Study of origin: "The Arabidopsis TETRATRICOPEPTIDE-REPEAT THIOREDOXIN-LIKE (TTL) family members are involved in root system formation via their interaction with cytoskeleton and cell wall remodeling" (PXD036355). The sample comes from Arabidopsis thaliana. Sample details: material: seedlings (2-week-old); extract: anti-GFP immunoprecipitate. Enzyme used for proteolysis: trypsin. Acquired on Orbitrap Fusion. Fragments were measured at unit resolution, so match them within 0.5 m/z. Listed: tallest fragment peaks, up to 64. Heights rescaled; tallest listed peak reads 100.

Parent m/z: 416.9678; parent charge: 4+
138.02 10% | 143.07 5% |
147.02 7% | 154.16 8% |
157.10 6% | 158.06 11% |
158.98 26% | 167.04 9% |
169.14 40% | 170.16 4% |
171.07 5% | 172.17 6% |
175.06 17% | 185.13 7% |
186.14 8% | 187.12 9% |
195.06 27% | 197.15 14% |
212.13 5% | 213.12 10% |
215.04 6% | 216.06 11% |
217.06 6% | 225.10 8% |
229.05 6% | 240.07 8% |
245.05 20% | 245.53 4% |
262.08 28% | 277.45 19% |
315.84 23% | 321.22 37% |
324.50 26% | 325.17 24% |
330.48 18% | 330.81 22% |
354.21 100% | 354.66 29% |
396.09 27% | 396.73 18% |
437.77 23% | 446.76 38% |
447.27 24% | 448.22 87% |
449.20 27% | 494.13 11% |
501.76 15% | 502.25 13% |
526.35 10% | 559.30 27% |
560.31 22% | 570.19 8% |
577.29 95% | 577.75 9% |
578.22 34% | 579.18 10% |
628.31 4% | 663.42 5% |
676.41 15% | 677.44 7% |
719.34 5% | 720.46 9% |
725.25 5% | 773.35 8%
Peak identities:
y1 +R: 175.06
y2 +S: 262.08
y3 +W: 448.22
y4 +E: 577.29
y5 +V: 676.41
y8++ +KTP: 501.76
b2 +HG: 195.06
b7++: 396.09
b8++ +T: 446.76
y1-H2O: 157.10
y1-NH3: 158.06
y4-H2O: 559.30
a2: 167.04
y7++ or b8-H2O++: 437.77
Imm-W: 158.98
y3 13C: 449.20
y5 13C: 677.44
Peptide matches: {"HGKPNEKTPVEWSR": "almost certain, 99%"}
PTMs: none
Molecular formula: C73H113N23O22
Calculated mass: 1663.8431 Da
Mass error: -0.6 ppm
Matched intensity: 41%
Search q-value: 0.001
Neutral mass: 1663.842 Da
Order not shown by the fragments: H1-G2, K3-E6